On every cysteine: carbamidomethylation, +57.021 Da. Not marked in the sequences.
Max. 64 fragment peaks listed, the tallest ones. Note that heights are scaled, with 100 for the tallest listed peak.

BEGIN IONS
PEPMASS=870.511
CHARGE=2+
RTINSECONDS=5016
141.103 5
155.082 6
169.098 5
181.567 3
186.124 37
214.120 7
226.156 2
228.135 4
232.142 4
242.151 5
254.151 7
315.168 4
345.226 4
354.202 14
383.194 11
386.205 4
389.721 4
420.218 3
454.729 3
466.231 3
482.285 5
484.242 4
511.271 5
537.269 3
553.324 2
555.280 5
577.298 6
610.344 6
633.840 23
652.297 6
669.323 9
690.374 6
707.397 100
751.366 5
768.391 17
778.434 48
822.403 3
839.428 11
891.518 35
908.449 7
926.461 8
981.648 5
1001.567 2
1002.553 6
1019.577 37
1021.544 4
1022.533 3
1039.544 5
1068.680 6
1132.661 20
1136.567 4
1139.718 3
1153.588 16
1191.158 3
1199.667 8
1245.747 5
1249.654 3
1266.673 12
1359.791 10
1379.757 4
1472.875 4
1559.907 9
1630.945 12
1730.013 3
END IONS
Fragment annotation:
y8	981.648
y9 +S	1068.680
y10 +A	1139.718
b11-H2O++	555.280
Putative peptide: GEIGPFASPK[+42.0106]TIILVR, toss-up

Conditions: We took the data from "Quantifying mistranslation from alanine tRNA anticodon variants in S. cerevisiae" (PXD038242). Sampled organism(s): Saccharomyces cerevisiae. Conditions of this sample: material: cells; medium: medium lacking leucine and uracil. The peptides result from digestion with trypsin. Run on Orbitrap Eclipse, fragmented with HCD.